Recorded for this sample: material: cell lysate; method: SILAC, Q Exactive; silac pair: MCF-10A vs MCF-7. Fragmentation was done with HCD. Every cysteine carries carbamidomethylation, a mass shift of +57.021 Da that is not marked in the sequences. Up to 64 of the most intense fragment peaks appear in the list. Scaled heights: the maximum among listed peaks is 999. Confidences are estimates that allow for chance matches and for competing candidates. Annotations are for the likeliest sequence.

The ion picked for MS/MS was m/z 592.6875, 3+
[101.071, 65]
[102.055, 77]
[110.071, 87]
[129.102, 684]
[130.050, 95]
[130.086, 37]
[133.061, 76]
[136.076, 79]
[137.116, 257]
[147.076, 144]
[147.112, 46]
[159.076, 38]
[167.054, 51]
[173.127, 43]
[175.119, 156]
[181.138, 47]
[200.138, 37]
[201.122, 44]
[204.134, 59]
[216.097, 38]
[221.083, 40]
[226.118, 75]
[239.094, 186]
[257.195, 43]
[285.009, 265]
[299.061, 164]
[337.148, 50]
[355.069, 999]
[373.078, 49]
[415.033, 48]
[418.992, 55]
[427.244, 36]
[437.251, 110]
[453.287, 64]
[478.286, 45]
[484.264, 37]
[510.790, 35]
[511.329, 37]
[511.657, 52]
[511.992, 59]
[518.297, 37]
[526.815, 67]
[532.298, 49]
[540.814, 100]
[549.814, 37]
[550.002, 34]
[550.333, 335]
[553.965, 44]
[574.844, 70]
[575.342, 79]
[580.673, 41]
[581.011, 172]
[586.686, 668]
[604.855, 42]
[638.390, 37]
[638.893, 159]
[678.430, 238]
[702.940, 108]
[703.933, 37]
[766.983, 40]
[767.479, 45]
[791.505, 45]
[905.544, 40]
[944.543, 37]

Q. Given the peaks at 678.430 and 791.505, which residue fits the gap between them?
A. The spacing of 113.075 matches leucine or isoleucine (L/I), whose residue mass is 113.084.

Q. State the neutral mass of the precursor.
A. 1775.041 Da = 3 × (m/z − 1.00728).

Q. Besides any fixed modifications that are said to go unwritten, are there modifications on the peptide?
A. Yes. The peptide carries the following: deamidation on N7.

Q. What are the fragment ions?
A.
m/z 175.119: y1
m/z 437.251: y3
m/z 550.333: y4
m/z 678.430: y5
m/z 791.505: y6
m/z 905.544: y7
m/z 453.287: y7²⁺
m/z 510.790: y8²⁺
m/z 574.844: y9²⁺
m/z 638.893: y10²⁺
m/z 702.940: y11²⁺
m/z 766.983: y12²⁺
m/z 511.657: y12³⁺
m/z 549.814: b9²⁺
m/z 427.244: b7-H2O²⁺
m/z 484.264: b8-H2O²⁺
m/z 540.814: b9-H2O²⁺
m/z 604.855: b10-H2O²⁺
m/z 102.055: a1
m/z 216.097: a2
m/z 586.686: parent-H2O³⁺
m/z 136.076: immonium Y
m/z 511.992: y12³⁺ M+1
m/z 575.342: y9²⁺ M+1
m/z 767.479: y12²⁺ M+1

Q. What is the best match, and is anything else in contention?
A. {"ENKKKKN[+0.9840]NIKLYVR": "90%", "ENKKKKNN[+0.9840]IKLYVR": "5%"}